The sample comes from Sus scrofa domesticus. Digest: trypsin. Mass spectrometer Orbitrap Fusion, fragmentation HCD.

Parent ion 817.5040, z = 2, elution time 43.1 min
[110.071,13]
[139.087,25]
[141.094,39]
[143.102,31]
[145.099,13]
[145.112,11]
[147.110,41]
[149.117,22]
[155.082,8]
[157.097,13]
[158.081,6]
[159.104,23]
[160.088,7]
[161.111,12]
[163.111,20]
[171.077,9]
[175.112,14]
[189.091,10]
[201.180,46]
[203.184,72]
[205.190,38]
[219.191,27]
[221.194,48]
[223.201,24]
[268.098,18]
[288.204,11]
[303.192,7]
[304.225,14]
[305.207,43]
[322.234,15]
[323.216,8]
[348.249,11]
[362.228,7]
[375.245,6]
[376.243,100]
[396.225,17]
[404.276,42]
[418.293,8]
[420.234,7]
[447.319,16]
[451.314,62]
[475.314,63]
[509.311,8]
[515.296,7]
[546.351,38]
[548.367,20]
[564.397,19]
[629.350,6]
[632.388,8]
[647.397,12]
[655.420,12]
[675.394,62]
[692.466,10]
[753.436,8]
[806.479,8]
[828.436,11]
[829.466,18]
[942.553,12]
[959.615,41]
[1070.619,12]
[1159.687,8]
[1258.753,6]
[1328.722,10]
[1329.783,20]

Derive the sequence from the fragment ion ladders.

The neutral mass is 1632.993 Da for the 2+ precursor at m/z 817.5040.

y series | from C-terminus | start H2O + H+ (19.018):
y1 451.314: +432.296 = K(+304.21)
y2 564.397: +113.083 = L/I
y3 692.466: +128.069 = Q
y? 959.615: +267.149 = an open gap
y? 1159.687: +200.072 = a gap, perhaps A + E
y? 1258.753: +99.066 = V
Spacing between the final y ion and MH+: 375.25 = A with the terminal +304.21

b series, read from the N-terminus, starting from a proton (1.007):
b1 376.243: +375.236 = A with the terminal +304.21
b2 475.314: +99.071 = V
b3 546.351: +71.037 = A
b4 675.394: +129.043 = E
b6 829.466: +154.072 = a gap, perhaps G + P
b7 942.553: +113.087 = L/I
b8 1070.619: +128.066 = Q
Gap between the last b ion and the whole peptide (MH+, less water): 545.37 = a gap, perhaps K(+304.21) + L/I

That gives (itraq8)-AVAE[154.072]LQLK(itraq8); these steps do not settle the rest. Leu and Ile weigh the same, so both are written L.

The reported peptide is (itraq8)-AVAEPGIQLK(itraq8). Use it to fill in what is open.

- PG: calculated 154.074, observed 154.072
The peptide's calculated mass is 1633.002 Da.

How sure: very strong
What each peak is: 376.243 (b1+); 475.314 (b2+); 675.394 (b4+); 451.314 (y1+); 959.615 (y6+); 546.351 (b3+); 564.397 (y2+); 829.466 (b6+); 447.319 (a2+); 942.553 (b7+); 647.397 (a4+); 1070.619 (b8+); 348.249 (a1+); 692.466 (y3+); 1159.687 (y8+); 1258.753 (y9+)